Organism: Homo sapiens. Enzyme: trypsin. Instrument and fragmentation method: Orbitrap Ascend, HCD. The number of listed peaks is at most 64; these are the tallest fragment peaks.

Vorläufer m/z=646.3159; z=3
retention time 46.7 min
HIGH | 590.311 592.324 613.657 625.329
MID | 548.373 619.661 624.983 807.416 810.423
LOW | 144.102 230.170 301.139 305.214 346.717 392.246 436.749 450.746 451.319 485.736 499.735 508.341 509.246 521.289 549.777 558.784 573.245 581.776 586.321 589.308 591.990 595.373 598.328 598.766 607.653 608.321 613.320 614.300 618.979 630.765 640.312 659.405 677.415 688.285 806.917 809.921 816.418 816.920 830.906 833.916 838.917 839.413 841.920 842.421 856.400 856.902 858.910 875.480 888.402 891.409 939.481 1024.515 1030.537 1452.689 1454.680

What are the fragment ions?
451.32  y1
548.37  y2
677.42  y3
939.48  y5
625.33  y8^2+
392.25  b1
521.29  b2
688.29  b3
499.74  b6^2+
630.77  b8^2+
659.41  y3-H2O
875.48  y5-CH4SO
590.31  b3-H3PO4
450.75  b6-H3PO4^2+
581.78  b8-H3PO4^2+
613.66  prec-H3PO4^3+
624.98  prec-CH4SO^3+
640.31  prec-H2O^3+
573.25  internal PGRM(ox)D
305.21  intact tag

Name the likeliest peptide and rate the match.
(tmtpro)-SES(ph)PGRM(ox)DEPK(tmtpro)
Match confidence: 99%

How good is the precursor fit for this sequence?
With a calculated m/z of 646.3159, the error comes to 0.0 ppm.